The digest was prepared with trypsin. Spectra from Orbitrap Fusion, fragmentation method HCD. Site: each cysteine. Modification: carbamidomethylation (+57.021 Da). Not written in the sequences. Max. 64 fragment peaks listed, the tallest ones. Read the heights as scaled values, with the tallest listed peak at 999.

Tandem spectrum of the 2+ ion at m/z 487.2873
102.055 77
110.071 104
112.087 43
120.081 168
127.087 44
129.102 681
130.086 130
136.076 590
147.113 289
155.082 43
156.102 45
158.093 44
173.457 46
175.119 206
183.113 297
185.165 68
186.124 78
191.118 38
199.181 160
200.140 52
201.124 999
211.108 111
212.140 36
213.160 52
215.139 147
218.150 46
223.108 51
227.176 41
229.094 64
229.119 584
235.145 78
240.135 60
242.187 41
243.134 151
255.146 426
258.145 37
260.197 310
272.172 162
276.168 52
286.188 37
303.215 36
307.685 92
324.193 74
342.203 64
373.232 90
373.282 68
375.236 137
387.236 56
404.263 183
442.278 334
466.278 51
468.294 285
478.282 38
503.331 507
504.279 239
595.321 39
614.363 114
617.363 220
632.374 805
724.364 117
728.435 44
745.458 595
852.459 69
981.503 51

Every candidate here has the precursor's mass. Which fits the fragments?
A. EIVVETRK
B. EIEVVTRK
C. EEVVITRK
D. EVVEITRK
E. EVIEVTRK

E, namely EVIEVTRK. The matched b and y ions number 6 for A, 5 for B, 3 for C, 6 for D and 9 for E.

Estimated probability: 0.99
Peaks accounted for:
102.055  a(1)
112.087  Imm-R-NH3
129.102  y(1)-H2O
130.086  y(1)-NH3
147.113  y(1)
185.165  VI-CO internal
201.124  a(2)
211.108  b(2)-H2O
213.160  VI internal
215.139  IE-CO internal
229.119  b(2)
243.134  IE internal
286.188  y(2)-NH3
303.215  y(2)
307.685  y(5)-H2O(2+)
324.193  b(3)-H2O
342.203  b(3)
373.232  y(6)(2+)
387.236  y(3)-NH3
404.263  y(3)
478.282  parent-H2O(2+)
503.331  y(4)
614.363  y(5)-H2O
632.374  y(5)
728.435  y(6)-NH3
745.458  y(6)